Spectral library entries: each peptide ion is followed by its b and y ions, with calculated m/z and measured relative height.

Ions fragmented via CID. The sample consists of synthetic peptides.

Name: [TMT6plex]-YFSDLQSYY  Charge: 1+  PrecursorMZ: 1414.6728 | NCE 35
393.234 1 b1
540.302 10 b2
627.334 8 b3
742.361 100 b4
855.445 37 b5
983.504 80 b6
1022.447 1 y8
1070.536 52 b7
1233.599 40 b8

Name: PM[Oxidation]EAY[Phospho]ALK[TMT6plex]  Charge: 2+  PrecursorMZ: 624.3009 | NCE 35
245.095 30 b2
374.138 33 b3
376.276 100 y1
402.217 1 y4++
437.735 5 y5++
445.175 25 b4
489.360 52 y2
502.257 4 y6++
560.397 74 y3
575.774 36 y7++
688.205 30 b5
759.242 18 b6
803.427 77 y4
872.326 25 b7
874.464 91 y5
1003.506 5 y6
1150.542 1 y7

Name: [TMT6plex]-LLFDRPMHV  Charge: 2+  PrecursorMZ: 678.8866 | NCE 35
255.145 5 y2
343.254 18 b1
437.771 6 b5++
456.338 16 b2
483.238 10 y4
486.297 2 b6++
507.763 4 y8++
551.818 6 b7++
603.407 8 b3
620.347 100 b8++
639.340 56 y5
718.434 63 b4
754.366 6 y6
874.535 13 b5
901.435 19 y7
1014.519 29 y8
1102.628 5 b7

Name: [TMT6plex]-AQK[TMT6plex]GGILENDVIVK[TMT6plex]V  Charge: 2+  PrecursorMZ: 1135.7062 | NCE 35
429.266 2 b2
475.344 25 y2
563.871 2 b7++
572.842 1 y8++
574.413 21 y3
628.392 5 b8++
629.384 2 y9++
685.414 3 b9++
687.497 15 y4
714.437 1 y11++
742.927 45 b10++
786.524 51 b3
792.461 19 b11++
843.545 10 b4
849.004 32 b12++
898.538 12 b13++
900.567 10 b5
901.592 9 y6
921.577 14 y13++
985.606 19 y14++
1013.651 19 b6
1015.635 15 y7
1077.167 100 b14++
1144.677 3 y8
1255.777 21 b8
1257.762 13 y9
1369.820 7 b9
1370.846 8 y10
1427.867 6 y11
1484.847 64 b10
1583.916 16 b11
1697.000 22 b12
1796.068 15 b13
1842.146 3 y13
1970.205 1 y14

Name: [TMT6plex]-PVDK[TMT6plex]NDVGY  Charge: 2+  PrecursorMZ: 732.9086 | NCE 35
426.291 2 b2
449.792 1 b4++
506.813 2 b5++
541.318 26 b3
564.327 100 b6++
613.861 10 b7++
642.372 16 b8++
924.499 21 y6
1039.526 3 y7

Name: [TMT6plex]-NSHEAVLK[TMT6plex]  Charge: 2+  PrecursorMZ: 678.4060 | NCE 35
330.236 1 y4++
344.213 28 b1
349.177 3 b4++
376.276 85 y1
384.696 3 b5++
394.758 1 y5++
431.245 20 b2
434.230 2 b6++
463.287 4 y6++
489.360 53 y2
490.772 100 b7++
506.803 5 y7++
568.304 29 b3
588.428 30 y3
659.465 63 y4
697.347 40 b4
768.384 37 b5
788.508 34 y5
867.452 44 b6
925.567 26 y6
980.536 44 b7
1012.599 29 y7